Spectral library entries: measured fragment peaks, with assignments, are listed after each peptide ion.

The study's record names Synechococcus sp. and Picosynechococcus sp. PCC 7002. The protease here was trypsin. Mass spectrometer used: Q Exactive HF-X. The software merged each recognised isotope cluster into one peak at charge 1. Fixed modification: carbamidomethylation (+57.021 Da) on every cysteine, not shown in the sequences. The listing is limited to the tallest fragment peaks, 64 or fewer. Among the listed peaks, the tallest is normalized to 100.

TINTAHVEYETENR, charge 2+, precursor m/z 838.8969
mz=1676.781 | rel=63.3 | label=precursor
mz=1659.760 | rel=10.7
mz=1462.652 | rel=46.3 | label=y12
mz=1388.614 | rel=2.9
mz=1349.598 | rel=4.6
mz=1348.615 | rel=13.1 | label=y11
mz=1247.557 | rel=29.7 | label=y10
mz=1178.518 | rel=3.8
mz=1176.524 | rel=100.0 | label=y9
mz=1159.504 | rel=4.5 | label=y9-NH3
mz=1158.541 | rel=4.1 | label=b10
mz=1111.470 | rel=4.1
mz=1039.467 | rel=70.1 | label=y8
mz=1029.510 | rel=2.9 | label=b9
mz=1022.442 | rel=2.0 | label=y8-NH3
mz=1012.413 | rel=4.4
mz=1007.437 | rel=2.2
mz=940.399 | rel=64.7 | label=y7
mz=923.368 | rel=2.8 | label=y7-NH3
mz=922.378 | rel=5.4 | label=y7-H2O
mz=878.399 | rel=2.8
mz=866.436 | rel=4.7 | label=b8
mz=849.350 | rel=2.8
mz=829.896 | rel=2.3 | label=precursor-H2O++
mz=811.357 | rel=27.5 | label=y6
mz=793.863 | rel=3.0
mz=737.395 | rel=11.5 | label=b7
mz=723.317 | rel=3.5 | label=y12-NH3++
mz=722.825 | rel=2.6 | label=y12-H2O++
mz=719.383 | rel=3.3 | label=b7-H2O
mz=709.405 | rel=3.3
mz=674.807 | rel=5.5 | label=y11++
mz=652.310 | rel=2.2
mz=648.295 | rel=8.2 | label=y5
mz=638.326 | rel=22.5 | label=b6
mz=624.282 | rel=2.3 | label=y10++
mz=620.312 | rel=4.7 | label=b6-H2O
mz=610.331 | rel=10.7 | label=a6
mz=523.259 | rel=3.1
mz=519.251 | rel=18.4 | label=y4
mz=501.262 | rel=3.6 | label=b5
mz=483.256 | rel=11.2 | label=b5-H2O
mz=465.245 | rel=5.0
mz=430.229 | rel=6.4 | label=b4
mz=424.194 | rel=7.8 | label=int NTAH
mz=412.218 | rel=7.2 | label=b4-H2O
mz=370.171 | rel=3.1
mz=348.165 | rel=2.1
mz=329.182 | rel=12.3 | label=b3
mz=311.170 | rel=2.6 | label=b3-H2O
mz=310.150 | rel=3.6 | label=int TAH
mz=308.172 | rel=2.4 | label=int AHV
mz=289.161 | rel=26.7 | label=y2
mz=272.135 | rel=5.4 | label=y2-NH3
mz=270.098 | rel=2.2
mz=269.124 | rel=2.2
mz=241.154 | rel=2.3
mz=237.135 | rel=7.3 | label=int HV
mz=228.134 | rel=4.0 | label=int IN
mz=216.098 | rel=15.3 | label=int NT
mz=215.139 | rel=18.7 | label=b2
mz=209.775 | rel=7.1
mz=209.139 | rel=4.9 | label=int HV-CO
mz=209.103 | rel=4.7 | label=int AH
Match probability: 0.99